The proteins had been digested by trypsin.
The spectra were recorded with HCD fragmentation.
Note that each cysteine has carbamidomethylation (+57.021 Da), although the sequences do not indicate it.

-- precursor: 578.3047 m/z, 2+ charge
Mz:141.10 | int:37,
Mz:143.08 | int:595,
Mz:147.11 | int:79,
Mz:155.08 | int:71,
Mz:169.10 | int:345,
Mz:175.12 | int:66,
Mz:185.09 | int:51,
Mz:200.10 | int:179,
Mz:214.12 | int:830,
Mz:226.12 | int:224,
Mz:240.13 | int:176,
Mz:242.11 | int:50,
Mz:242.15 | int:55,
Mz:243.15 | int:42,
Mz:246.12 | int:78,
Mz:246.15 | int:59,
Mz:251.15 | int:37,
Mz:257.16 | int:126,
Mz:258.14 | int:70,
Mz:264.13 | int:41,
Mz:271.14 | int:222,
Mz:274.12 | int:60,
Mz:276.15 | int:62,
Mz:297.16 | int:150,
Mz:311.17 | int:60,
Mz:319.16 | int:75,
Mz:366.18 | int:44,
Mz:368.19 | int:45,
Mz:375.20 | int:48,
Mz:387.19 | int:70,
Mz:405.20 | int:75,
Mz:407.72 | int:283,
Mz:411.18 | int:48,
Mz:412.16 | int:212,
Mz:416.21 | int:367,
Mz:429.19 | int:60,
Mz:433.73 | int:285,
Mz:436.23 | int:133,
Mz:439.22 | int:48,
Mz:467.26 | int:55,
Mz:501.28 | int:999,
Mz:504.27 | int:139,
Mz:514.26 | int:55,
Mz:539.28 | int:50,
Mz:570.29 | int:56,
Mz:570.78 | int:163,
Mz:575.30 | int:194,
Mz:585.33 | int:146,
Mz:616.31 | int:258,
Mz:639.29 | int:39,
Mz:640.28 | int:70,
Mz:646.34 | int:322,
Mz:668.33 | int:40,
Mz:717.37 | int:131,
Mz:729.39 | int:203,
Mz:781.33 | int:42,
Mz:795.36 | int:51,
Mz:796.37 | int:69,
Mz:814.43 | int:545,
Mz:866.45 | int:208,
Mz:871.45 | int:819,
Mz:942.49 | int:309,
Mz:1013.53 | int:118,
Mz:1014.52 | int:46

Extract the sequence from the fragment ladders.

Precursor at m/z 578.3047 and 2+, hence neutral mass 1154.595 Da.

Start at 19.018 (water plus a proton) and follow the y series from the C-terminus:
y1 147.11: +128.09 = K
y2 276.15: +129.04 = E
y3 405.20: +129.05 = E
y4 504.27: +99.07 = V
y5 575.30: +71.03 = A
y6 646.34: +71.04 = A
y7 717.37: +71.03 = A
y8 814.43: +97.06 = P
y9 871.45: +57.02 = G
y10 942.49: +71.04 = A
y11 1013.53: +71.04 = A
How far from the last y ion to MH+? 142.07 = tentatively A + A

With a proton (1.007) as the starting point, the b ladder from the N-terminus reads:
b2 143.08: +142.07 = tentatively A + A
b3 214.12: +71.04 = A
b ion 439.22: +225.10 = a mass that would fit P + Q

So far the sequence reads <gap 142.07>AAGPAAAVEEK, with masses in place of the unread parts.

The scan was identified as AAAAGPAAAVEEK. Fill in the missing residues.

142.07 = AA (calculated 142.074)
Peptide mass: 1154.593 Da (calculated).

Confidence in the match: confident, 99%
Peak annotations:
| m/z | ion |
|---|---|
| 214.12 | b3 |
| 871.45 | y9 |
| 143.08 | b2 |
| 814.43 | y8 |
| 169.10 | internal PA |
| 646.34 | y6 |
| 942.49 | y10 |
| 407.72 | y8(2+) |
| 226.12 | internal AGP |
| 271.14 | internal AAAG |
| 575.30 | y5 |
| 200.10 | internal AAG |
| 240.13 | internal PAA |
| 297.16 | internal AAGP |
| 504.27 | y4 |
| 436.23 | y9(2+) |
| 717.37 | y7 |
| 1013.53 | y11 |
| 147.11 | y1 |
| 405.20 | y3 |
| 155.08 | internal GP |
| 387.19 | y3-H2O |
| 258.14 | y2-H2O |
| 276.15 | y2 |
| 311.17 | internal PAAA |
| 242.15 | internal AAV |
| 539.28 | internal PAAAVE |
| 439.22 | b6 |
| 141.10 | internal PA-CO |